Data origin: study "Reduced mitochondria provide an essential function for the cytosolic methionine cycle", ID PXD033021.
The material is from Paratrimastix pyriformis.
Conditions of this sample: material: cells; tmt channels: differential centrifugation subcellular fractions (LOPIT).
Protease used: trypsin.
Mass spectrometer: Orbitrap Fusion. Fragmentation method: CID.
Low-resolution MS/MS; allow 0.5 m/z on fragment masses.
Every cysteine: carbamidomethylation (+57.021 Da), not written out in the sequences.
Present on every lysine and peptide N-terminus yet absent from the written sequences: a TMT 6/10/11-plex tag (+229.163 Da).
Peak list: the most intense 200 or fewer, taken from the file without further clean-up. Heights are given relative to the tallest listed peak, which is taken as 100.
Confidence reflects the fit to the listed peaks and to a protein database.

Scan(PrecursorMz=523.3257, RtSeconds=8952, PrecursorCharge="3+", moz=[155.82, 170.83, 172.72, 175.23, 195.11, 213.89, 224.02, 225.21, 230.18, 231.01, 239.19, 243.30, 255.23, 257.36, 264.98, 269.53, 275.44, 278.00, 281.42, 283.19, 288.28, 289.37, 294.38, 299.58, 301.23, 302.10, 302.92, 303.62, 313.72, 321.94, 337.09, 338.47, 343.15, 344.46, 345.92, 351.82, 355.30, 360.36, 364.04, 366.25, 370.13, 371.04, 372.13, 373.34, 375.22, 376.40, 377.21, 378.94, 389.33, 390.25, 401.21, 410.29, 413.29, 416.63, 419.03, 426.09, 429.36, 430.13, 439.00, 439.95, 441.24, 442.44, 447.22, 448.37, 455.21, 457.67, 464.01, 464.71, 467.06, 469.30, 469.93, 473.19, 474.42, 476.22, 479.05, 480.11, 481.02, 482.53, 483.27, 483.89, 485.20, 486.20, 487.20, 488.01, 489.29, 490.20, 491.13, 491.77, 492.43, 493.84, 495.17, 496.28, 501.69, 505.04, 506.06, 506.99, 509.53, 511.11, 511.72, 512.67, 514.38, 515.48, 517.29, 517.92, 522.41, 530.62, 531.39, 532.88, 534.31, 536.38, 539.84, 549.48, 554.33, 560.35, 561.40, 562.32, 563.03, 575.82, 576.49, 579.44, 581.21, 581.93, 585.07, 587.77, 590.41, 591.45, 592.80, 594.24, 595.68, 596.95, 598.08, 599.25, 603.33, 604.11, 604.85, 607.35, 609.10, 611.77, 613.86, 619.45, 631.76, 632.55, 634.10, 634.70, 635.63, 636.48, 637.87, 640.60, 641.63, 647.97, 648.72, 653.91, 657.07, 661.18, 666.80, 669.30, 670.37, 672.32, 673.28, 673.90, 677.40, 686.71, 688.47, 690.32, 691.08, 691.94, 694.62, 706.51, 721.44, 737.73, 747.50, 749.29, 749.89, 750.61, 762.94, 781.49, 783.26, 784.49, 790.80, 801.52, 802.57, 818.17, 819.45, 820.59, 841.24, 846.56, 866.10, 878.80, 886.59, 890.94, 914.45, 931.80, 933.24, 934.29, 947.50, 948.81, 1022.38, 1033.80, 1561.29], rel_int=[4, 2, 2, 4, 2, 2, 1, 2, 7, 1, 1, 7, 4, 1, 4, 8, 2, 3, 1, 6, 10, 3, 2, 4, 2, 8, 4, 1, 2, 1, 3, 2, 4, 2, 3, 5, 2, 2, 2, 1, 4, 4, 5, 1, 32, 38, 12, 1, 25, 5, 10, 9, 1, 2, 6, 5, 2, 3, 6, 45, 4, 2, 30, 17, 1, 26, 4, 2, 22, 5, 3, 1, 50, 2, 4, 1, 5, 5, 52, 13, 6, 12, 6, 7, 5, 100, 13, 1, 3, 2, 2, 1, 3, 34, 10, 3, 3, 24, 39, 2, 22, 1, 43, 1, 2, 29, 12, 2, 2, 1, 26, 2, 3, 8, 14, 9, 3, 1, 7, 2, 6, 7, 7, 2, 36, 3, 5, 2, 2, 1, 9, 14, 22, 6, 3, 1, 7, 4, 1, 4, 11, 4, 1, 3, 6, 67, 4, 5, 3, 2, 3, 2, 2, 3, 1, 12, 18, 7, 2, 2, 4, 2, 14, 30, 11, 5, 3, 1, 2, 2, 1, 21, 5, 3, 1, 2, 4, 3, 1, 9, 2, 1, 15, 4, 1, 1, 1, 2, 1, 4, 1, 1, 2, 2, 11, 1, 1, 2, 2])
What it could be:
#1 LPPVLESLTTLR: 0.99
Modified residues: only the fixed ones; Elemental formula: C69[13C]4H127N16[15N]O20; Calculated monoisotopic mass: 1566.9548 Da; Precursor error: +0.3 ppm; Bond coverage: 8 of 11; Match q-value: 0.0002; Source protein: F-box domain-containing protein (PAPYR_993, A0ABQ8UTB3); Measured neutral mass: 1566.955 Da; Order taken from the database: P2-V4, L11-R12
Assigned peaks: [(288.28, "y2"), (343.15, "b1"), (375.22, "b5^2"), (389.33, "y3"), (390.25, "y3 M+1"), (401.21, "y7-H2O^2"), (410.29, "y7^2"), (439.95, "b6^2"), (457.67, "y8-H2O^2"), (467.06, "y8^2"), (474.42, "b7-H2O^2"), (483.27, "b7^2"), (490.20, "y4"), (491.13, "y4 M+1"), (517.29, "prec-H2O^3"), (539.84, "b8^2"), (590.41, "b9^2"), (603.33, "y5"), (631.76, "b10-H2O^2"), (636.48, "b4"), (688.47, "b11-H2O^2"), (690.32, "y6"), (749.29, "b5"), (819.45, "y7"), (820.59, "y7 M+1"), (947.50, "b7-H2O")]